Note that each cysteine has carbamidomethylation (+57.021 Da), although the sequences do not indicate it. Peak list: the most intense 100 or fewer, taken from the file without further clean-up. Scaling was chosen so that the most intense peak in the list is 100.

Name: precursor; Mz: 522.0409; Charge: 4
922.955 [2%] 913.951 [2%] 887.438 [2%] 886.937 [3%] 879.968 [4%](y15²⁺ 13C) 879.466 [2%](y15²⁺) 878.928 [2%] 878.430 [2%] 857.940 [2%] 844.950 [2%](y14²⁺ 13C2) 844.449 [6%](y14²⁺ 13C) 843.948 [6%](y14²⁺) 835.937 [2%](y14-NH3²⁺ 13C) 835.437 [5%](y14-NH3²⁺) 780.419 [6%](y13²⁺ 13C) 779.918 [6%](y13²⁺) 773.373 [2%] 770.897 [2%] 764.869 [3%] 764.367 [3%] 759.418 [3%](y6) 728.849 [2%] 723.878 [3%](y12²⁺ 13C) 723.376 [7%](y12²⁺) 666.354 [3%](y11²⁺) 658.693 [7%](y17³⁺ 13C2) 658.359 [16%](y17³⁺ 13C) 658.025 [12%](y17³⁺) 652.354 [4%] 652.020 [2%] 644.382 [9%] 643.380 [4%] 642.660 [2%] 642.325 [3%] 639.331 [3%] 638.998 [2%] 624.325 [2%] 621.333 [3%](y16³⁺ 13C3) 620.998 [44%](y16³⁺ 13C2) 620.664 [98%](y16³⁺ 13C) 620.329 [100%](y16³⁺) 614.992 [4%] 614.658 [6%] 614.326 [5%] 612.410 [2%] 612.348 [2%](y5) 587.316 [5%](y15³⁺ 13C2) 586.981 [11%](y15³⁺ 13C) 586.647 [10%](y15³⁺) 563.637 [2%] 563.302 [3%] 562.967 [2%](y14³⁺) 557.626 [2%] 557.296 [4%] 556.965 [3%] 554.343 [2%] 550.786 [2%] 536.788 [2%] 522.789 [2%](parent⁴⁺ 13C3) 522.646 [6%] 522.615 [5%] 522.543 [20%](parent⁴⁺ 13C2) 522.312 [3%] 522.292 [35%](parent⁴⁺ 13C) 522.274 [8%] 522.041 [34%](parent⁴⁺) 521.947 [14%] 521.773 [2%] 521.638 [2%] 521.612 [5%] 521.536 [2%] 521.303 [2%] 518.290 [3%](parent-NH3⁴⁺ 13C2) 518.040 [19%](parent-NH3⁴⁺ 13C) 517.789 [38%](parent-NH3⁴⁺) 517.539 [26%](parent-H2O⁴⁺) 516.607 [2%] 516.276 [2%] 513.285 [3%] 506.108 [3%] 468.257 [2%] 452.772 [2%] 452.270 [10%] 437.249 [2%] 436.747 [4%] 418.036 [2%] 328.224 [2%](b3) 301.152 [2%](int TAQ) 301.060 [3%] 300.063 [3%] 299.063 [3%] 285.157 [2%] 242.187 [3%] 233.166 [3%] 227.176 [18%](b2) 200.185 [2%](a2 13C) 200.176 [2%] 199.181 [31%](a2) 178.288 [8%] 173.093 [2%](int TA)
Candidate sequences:
* LLTAQINHLQGHFAEHKK, very high
Modified residues: none
Chemical formula: C94H149N29O25
Precursor error: +3.1 ppm
Explained intensity: 75%
Cleavages seen: 9 of 17
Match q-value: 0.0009
From protein: Small ribosomal subunit protein uS15 (rpsO, Q8X9M2)
Position in protein: 31-48
Organism: Escherichia coli
Residues whose order the peaks leave open: H8-H12, A14-K18

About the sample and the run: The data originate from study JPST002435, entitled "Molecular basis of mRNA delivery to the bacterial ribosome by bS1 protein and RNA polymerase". The sample was sourced from Escherichia coli. Recorded for this sample: fraction: peptide SEC fraction 10. Peptides were produced with trypsin as the protease. Precursors were fragmented using HCD; instrument: Orbitrap Fusion Lumos.